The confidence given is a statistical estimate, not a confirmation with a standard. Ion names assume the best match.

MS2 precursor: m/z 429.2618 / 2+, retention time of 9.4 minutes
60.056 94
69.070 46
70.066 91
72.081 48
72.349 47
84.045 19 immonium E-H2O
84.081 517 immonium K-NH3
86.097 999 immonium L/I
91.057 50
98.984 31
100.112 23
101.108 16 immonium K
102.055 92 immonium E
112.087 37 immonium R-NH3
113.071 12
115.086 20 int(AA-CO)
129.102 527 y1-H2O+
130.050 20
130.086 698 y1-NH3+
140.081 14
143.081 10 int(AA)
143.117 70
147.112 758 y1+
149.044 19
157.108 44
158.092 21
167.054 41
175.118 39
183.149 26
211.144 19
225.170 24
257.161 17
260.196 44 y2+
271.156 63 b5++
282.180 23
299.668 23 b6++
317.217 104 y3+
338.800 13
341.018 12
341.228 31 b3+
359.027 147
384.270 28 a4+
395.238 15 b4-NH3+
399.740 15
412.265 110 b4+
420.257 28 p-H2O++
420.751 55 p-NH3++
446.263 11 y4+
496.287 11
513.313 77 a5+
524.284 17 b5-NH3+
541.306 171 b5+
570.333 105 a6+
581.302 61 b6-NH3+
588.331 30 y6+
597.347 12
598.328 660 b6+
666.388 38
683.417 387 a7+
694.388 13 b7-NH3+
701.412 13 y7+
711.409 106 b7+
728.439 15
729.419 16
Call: RLAAEGIK, probability 99%
Formula: C37H68N12O11
Monoisotopic mass: 856.5131 Da
Precursor error: -4.7 ppm
Intensity explained: 84%
Organism: Nitrospira moscoviensis

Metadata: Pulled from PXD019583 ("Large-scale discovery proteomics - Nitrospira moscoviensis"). The sample comes from Nitrospira moscoviensis. The sample: run type: fraction series; strain: M-1; genome: NZ_CP011801.1; material: cells; medium: NOB mineral salts medium with nitrite; setting: membrane bioreactor, steady state; extract: soluble protein fraction, high pH reversed-phase fractionated; fraction: high pH fraction 2. The proteins had been digested by trypsin. The data come from Q Exactive.